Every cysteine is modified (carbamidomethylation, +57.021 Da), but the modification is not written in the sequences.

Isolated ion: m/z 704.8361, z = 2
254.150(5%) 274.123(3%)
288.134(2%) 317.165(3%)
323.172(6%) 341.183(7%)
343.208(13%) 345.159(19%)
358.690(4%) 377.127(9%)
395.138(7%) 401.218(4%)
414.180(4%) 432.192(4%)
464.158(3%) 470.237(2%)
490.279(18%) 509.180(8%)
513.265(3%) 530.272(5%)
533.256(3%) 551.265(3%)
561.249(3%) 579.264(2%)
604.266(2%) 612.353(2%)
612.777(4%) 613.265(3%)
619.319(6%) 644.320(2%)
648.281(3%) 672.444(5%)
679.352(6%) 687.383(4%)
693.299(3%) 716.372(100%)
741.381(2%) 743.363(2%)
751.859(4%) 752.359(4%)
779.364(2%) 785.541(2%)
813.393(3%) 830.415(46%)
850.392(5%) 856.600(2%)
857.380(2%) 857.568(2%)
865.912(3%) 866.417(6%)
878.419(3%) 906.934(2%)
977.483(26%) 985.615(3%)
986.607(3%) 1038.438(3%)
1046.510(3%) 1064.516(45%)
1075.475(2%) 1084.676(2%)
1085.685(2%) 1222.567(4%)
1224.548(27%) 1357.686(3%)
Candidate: ALCSFNPEFRPA (99%)
Modified residues: only the fixed ones | Chemical formula: C63H93N17O18S | Calculated monoisotopic mass: 1407.6605 Da | Precursor mass error: -2.0 ppm | Bond coverage: 9 of 11 | From protein: Small ribosomal subunit protein uS9 (rpsI, A0A7Y4II51)
Peak labels:
ion	m/z
y6	716.372
y7	830.415
y9	1064.516
y10	1224.548
y8	977.483
b3	345.159
y4	490.279
y3	343.208
internal-CSF-H2O	377.127
internal-CSFN	509.180
internal-CSF	395.138
y5	619.319
internal-PEFR	530.272
y6²⁺	358.690
y10²⁺	612.777
b4	432.192
b4-H2O	414.180
b10	1222.567
b5-H2O	561.249
y7-NH3	813.393
y9-H2O	1046.510
internal-LC	274.123
a5	551.265
b6	693.299
a3	317.165
y10-NH3²⁺	604.266
b5	579.264

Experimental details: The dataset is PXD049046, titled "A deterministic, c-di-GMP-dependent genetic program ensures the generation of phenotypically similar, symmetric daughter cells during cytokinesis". The sample material stems from Myxococcus xanthus. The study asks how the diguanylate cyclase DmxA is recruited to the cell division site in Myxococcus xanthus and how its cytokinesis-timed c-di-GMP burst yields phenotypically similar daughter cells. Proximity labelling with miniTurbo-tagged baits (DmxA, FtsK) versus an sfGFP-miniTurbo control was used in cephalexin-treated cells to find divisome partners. Recorded for this sample: material: cells; treatment: biotin 100 µM and cephalexin 35 µg/ml; time: 4 h; medium: 1% CTT liquid medium; extract: streptavidin enrichment of biotinylated proteins, on-bead tryptic digest. Proteolysis was carried out with trypsin. Acquisition: HCD on Orbitrap Exploris 480.